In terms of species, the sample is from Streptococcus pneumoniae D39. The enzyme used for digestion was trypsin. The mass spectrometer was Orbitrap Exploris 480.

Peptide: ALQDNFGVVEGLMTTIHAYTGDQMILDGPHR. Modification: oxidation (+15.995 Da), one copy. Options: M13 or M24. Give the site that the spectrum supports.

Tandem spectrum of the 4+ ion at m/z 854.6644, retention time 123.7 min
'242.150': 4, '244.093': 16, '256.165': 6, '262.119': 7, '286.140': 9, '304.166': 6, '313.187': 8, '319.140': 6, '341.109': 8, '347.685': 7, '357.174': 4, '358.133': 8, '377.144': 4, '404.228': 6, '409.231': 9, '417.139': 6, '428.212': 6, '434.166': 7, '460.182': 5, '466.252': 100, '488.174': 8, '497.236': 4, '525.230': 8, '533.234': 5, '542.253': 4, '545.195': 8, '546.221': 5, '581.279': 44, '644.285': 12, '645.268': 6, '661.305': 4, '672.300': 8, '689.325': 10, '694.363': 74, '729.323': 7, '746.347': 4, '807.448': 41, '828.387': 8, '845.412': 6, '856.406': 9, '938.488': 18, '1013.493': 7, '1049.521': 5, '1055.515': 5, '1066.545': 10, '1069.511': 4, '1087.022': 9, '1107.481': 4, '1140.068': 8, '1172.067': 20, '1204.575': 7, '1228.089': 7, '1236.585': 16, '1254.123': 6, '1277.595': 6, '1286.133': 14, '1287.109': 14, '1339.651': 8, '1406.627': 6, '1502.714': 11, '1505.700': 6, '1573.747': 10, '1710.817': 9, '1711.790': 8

It is on M13, making the peptide ALQDNFGVVEGLM[Oxidation]TTIHAYTGDQMILDGPHR. With the modification on M13 there is a fit to y8+ at 938.488, y9+ at 1066.545 and y13+ at 1502.714; with it on M24 there is not.

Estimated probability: 99%
What each peak is: 242.150 LQ internal, 244.093 QD internal, 256.165 GVV internal, 262.119 NF internal, 286.140 VEG internal, 304.166 FGV internal, 313.187 b3+, 319.140 NFG internal, 347.685 y6++, 357.174 LQD internal, 358.133 QDN internal, 377.144 DNF internal, 404.228 y7++, 409.231 y3+, 428.212 b4+, 434.166 DNFG internal, 466.252 y4+, 525.230 b5-NH3+, 542.253 b5+, 581.279 y5+, 672.300 b6-NH3+, 689.325 b6+, 694.363 y6+, 729.323 b7-NH3+, 746.347 b7+, 807.448 y7+, 828.387 b8-NH3+, 845.412 b8+, 938.488 y8+, 1013.493 y18++, 1049.521 y9-NH3+, 1055.515 b10-H2O+, 1066.545 y9+, 1087.022 y19++, 1140.068 y21-CH4SO++, 1172.067 y21++, 1236.585 y22++, 1254.123 y23-CH4SO++, 1277.595 y23-NH3++, 1286.133 y23++, 1339.651 y12+, 1502.714 y13+, 1573.747 y14+, 1710.817 y15+